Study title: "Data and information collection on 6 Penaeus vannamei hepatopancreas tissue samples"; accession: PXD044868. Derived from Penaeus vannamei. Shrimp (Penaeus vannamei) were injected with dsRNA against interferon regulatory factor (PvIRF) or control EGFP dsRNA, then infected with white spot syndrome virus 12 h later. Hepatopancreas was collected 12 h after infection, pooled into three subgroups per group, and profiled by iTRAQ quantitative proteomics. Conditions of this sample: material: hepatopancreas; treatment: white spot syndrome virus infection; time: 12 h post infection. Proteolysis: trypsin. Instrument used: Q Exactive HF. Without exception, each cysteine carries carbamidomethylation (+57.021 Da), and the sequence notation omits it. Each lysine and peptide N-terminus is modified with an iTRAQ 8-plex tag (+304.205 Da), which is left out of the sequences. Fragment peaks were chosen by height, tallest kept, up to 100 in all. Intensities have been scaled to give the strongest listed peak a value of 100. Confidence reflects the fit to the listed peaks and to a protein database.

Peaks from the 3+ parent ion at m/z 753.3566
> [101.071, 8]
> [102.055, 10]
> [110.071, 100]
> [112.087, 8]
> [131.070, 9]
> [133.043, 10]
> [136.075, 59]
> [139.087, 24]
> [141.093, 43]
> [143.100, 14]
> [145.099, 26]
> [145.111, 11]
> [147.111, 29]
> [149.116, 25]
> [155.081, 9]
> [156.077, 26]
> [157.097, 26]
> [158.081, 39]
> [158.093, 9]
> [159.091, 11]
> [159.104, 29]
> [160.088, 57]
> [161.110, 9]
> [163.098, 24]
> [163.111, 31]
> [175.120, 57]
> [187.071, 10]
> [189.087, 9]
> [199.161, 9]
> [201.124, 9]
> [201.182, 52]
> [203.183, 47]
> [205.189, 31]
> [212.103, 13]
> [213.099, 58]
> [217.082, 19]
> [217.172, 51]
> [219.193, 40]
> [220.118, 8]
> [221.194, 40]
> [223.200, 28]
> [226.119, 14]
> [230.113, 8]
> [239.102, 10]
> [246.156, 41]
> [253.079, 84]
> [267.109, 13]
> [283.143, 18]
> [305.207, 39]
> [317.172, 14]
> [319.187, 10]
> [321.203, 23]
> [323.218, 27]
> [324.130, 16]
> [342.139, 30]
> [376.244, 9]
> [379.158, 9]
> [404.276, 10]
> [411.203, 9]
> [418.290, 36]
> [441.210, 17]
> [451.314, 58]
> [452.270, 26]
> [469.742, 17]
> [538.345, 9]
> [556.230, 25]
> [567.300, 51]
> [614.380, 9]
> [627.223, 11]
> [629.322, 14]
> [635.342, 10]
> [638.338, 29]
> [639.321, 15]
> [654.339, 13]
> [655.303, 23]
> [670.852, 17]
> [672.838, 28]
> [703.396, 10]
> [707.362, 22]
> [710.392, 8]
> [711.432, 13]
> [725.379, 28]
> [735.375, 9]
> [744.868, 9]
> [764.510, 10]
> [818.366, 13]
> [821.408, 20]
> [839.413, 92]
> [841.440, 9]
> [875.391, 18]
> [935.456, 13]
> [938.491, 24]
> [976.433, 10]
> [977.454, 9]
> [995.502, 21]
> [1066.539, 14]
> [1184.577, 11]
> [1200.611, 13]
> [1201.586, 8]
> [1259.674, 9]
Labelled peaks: immonium E (102.055), immonium H (110.071), immonium Y (136.075), y4-H2O++ (212.103), y2 (213.099), GAT internal (230.113), y3-H2O (324.130), y3 (342.139), y4 (441.210), y5 (556.230), b2 (567.300), b3 (638.338), y6 (655.303), b4-H2O (707.362), b4 (725.379), y7 (818.366), b5-H2O (821.408), b5 (839.413), y8 (875.391), b6 (938.491), y9 (976.433), b7 (995.502), b8 (1066.539)
ID: FDASNVGATDTGYVDVEHG (prob. 99%)
Modified residues: only the fixed ones; Chemical formula: C90[13C]7H144N25[15N]O36; Monoisotopic mass: 2257.0442 Da; Share of listed intensity explained: 30%; Bond coverage: 15 of 18; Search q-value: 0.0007